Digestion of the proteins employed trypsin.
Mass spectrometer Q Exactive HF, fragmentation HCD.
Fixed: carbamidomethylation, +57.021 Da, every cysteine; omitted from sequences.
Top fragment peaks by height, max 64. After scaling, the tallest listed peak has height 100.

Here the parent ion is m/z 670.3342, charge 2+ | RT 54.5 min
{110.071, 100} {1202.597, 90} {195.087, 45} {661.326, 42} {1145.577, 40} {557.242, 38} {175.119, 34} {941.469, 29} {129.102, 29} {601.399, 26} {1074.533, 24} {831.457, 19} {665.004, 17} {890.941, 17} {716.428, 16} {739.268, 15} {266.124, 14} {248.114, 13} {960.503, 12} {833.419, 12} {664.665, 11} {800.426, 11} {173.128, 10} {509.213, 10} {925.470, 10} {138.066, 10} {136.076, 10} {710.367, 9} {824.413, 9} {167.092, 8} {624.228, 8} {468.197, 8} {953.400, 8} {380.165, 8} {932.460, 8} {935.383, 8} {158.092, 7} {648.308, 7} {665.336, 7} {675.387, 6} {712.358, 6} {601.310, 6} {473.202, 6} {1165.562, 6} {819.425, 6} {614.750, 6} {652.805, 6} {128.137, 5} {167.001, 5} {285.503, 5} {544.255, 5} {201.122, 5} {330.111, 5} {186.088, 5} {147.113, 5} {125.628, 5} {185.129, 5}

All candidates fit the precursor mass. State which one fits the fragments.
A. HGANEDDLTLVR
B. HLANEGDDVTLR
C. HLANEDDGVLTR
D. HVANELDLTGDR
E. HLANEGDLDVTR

A fits best.

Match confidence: almost certain
Annotation: 175.12: y1 | 601.40: y5 | 716.43: y6 | 831.46: y7 | 960.50: y8 | 1074.53: y9 | 1145.58: y10 | 1202.60: y11 | 195.09: b2 | 266.12: b3 | 380.17: b4 | 509.21: b5 | 624.23: b6 | 739.27: b7 | 953.40: b9 | 1165.56: b11 | 158.09: y1-NH3 | 248.11: b3-H2O | 935.38: b9-H2O | 468.20: b9-H2O++ | 167.09: a2 | 661.33: prec-H2O++ | 186.09: int(AN) | 110.07: imm(H)